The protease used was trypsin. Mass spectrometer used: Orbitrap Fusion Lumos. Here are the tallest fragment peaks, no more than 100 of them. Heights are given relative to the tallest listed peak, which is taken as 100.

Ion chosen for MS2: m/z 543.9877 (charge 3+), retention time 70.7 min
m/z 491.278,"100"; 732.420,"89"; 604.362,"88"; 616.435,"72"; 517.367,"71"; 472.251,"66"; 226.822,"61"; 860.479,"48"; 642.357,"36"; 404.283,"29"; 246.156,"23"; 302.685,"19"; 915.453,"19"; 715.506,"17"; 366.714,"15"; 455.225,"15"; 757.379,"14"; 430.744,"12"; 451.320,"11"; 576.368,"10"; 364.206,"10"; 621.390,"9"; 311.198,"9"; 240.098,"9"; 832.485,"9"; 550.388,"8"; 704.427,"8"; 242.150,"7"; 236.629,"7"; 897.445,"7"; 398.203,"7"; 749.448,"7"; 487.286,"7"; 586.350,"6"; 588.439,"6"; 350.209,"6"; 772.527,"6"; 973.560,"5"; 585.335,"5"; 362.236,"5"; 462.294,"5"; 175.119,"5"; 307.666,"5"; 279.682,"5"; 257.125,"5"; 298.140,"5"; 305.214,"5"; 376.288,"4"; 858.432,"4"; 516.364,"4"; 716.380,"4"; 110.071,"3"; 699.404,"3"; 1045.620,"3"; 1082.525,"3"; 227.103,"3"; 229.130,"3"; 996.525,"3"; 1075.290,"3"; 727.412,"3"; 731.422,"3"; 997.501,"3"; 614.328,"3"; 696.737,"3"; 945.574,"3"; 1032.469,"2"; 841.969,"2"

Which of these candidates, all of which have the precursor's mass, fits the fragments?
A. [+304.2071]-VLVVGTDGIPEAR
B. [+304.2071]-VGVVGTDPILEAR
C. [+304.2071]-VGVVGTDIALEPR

(A)
The matched b and y ions number 15 for A, 4 for B and 4 for C.

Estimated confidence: very strong
Assigned peaks: {"175.12": "y1", "229.13": "y2-NH3", "236.63": "y4++", "246.16": "y2", "298.14": "internal PEA", "305.21": "tag ion", "376.29": "a1", "404.28": "b1", "455.23": "y4-NH3", "472.25": "y4", "517.37": "b2", "585.34": "y5", "588.44": "a3", "616.44": "b3", "642.36": "y6", "715.51": "b4", "757.38": "y7", "772.53": "b5", "858.43": "y8", "897.45": "y9-H2O", "915.45": "y9", "997.50": "y10-NH3", "1045.62": "b8"}